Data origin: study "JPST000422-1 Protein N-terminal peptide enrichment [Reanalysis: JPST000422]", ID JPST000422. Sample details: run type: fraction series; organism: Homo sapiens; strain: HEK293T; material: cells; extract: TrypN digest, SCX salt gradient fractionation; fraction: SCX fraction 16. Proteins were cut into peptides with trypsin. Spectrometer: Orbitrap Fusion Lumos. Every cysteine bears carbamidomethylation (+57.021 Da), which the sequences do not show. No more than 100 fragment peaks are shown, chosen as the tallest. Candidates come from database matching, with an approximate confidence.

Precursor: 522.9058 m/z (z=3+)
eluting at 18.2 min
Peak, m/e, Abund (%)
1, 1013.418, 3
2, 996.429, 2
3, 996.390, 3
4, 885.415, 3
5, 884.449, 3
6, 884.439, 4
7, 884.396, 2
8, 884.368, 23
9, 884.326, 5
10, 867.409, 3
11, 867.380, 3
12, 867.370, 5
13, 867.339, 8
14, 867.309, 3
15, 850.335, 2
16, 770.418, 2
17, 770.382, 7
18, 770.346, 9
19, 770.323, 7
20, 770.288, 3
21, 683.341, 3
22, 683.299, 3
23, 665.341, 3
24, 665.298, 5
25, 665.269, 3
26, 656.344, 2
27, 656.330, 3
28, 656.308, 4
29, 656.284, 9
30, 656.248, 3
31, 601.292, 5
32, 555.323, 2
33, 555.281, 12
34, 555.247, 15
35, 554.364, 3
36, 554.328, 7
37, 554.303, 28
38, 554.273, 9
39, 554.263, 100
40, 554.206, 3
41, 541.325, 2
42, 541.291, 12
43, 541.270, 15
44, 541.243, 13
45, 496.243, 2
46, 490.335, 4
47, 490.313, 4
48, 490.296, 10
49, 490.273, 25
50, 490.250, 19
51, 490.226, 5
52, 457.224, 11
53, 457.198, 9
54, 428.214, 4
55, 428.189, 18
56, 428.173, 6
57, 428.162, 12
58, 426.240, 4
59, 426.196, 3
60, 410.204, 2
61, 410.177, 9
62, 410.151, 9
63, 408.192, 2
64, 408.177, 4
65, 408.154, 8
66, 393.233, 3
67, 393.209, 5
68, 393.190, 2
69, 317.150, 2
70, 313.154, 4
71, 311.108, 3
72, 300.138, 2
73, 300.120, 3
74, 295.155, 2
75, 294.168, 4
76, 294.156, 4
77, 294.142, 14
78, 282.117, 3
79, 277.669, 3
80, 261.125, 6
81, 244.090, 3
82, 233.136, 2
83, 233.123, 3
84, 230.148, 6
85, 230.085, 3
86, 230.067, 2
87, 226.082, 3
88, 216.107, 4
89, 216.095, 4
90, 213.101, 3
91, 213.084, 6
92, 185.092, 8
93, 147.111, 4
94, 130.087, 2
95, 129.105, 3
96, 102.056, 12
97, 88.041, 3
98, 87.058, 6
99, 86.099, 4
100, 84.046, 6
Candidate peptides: {"DPSQIDNNEPYM(ox)K": "confident"}
Modifications: oxidation on M12 | Error: +18.3 ppm | Share of listed intensity explained: 44% | Bonds covered: 11 of 12 | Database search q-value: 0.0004 | Neutral mass: 1565.696 Da
Ions assigned:
mz,ion
84.05,imm. E-H2O
86.10,imm. L/I
88.04,a1
102.06,imm. E
130.09,y1-NH3
147.11,y1
185.09,a2
213.08,b2
230.15,y2-CH4SO
282.12,b3-H2O
294.14,y2
300.12,b3
313.15,int(PSQ)
393.21,y3-CH4SO
408.15,int(PYM(ox))
410.18,b4-H2O
428.17,b4
457.20,int(IDNN)
457.22,y3
541.27,b5
554.26,y4
656.28,b6
665.30,y5-H2O
683.30,y5
770.32,b7
867.34,b8-NH3
884.37,b8
996.39,b9-NH3
1013.42,b9